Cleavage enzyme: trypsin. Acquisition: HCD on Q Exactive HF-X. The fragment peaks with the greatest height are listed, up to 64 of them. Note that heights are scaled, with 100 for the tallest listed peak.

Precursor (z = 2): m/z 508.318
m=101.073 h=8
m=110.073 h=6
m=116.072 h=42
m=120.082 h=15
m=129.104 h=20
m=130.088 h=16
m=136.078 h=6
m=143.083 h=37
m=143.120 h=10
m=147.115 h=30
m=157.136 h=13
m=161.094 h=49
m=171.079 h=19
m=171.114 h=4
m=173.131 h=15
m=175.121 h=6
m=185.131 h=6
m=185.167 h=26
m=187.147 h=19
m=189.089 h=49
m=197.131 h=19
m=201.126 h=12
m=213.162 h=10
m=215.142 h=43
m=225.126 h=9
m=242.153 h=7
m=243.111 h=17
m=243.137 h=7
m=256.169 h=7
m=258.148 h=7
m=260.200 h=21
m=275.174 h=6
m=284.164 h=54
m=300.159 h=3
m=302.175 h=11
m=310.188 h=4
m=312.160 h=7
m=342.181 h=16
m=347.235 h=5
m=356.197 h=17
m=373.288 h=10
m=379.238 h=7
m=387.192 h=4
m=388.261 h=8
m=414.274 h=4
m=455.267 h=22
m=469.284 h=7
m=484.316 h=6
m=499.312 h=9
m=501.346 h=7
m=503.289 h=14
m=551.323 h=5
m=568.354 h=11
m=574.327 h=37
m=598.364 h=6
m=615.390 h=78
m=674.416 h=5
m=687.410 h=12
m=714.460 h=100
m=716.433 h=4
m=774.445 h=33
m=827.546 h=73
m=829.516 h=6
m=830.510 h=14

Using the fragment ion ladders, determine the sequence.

Given a precursor m/z of 508.318 and a charge of 2+, the neutral mass equals 1014.621 Da.

From a start of water plus a proton (19.018), the y ions read from the C-terminal end:
y1 147.115: +128.097 = K
y2 260.200: +113.085 = L/I
y3 373.288: +113.088 = L/I
y4 501.346: +128.058 = Q
y5 615.390: +114.044 = N
y6 714.460: +99.070 = V
y7 827.546: +113.086 = L/I
MH+ exceeds the last y ion by 188.08, corresponding to a gap (could be S + T, in either order)

Take a proton (1.007) as the start and read the b series from the N-terminus:
b2 189.089: +188.082 = a gap (could be G + M, or S + T, in either order)
b3 302.175: +113.086 = L/I

What the steps support is [gap 188.082]LVNQLLK; they leave the rest open. I and L are not distinguished.

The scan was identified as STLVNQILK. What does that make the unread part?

ST weighs 188.080, for the gap of 188.082.
Its calculated mass is 1014.607 Da, and the precursor gives 1014.621.

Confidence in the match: near certain
Peak labels: y1 147.12, y2 260.20, y3 373.29, y4 501.35, y5 615.39, y6 714.46, y7 827.55, y7++ 414.27, b2 189.09, b3 302.18, y1-H2O 129.10, y1-NH3 130.09, y4-NH3 484.32, y5-NH3 598.36, b2-H2O 171.08, b3-H2O 284.16, a2 161.09, precursor-H2O++ 499.31, int. LV-CO 185.17, int. TL-CO 187.15, int. TL-H2O 197.13, int. LV 213.16, int. TL 215.14, int. QI 242.15, int. NQ 243.11, int. VNQ 342.18, int. NQI 356.20, int. LVNQ 455.27, int. NQIL 469.28, imm. Q 101.07
Probable co-eluting peptide: ELSLADLQK [z=2] - b2 243.14, y2 275.17, y3 388.26, y4 503.29, y5 574.33, y6 687.41, y7 774.45